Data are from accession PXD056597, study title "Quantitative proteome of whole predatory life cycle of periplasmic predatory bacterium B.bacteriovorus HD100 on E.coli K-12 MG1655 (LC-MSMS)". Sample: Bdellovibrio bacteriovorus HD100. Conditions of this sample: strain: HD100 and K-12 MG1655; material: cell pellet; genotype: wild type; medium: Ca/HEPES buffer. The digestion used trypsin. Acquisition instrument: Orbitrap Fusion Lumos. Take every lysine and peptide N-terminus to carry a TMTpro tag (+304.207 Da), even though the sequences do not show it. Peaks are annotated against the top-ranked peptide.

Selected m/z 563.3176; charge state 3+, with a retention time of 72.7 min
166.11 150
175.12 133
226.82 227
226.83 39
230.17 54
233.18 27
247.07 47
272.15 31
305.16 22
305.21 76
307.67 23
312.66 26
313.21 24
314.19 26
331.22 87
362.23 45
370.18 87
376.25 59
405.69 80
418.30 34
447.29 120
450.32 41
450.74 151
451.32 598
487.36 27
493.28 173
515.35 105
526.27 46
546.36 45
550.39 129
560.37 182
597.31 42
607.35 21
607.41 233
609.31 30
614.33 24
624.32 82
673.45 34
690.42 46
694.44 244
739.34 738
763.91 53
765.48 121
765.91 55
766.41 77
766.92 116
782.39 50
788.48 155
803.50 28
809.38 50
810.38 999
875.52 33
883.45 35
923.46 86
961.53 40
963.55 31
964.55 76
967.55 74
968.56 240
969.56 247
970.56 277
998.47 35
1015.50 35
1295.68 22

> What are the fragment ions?
451.32 [y(1)+], 550.39 [y(2)+], 607.41 [y(3)+], 694.44 [y(4)+], 765.48 [y(5)+], 362.23 [b(1)+], 493.28 [b(2)+], 624.32 [b(3)+], 739.34 [b(4)+], 810.38 [b(5)+], 923.46 [b(6)+], 782.39 [a(5)+], 247.07 [internal-MD], 305.21 [intact tag]

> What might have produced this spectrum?
GMMDAIASGVK
Confidence in the match: 0.99
Alternative assignments: none

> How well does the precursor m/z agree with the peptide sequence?
Since the calculated m/z is 563.3171, the error works out to +0.9 ppm.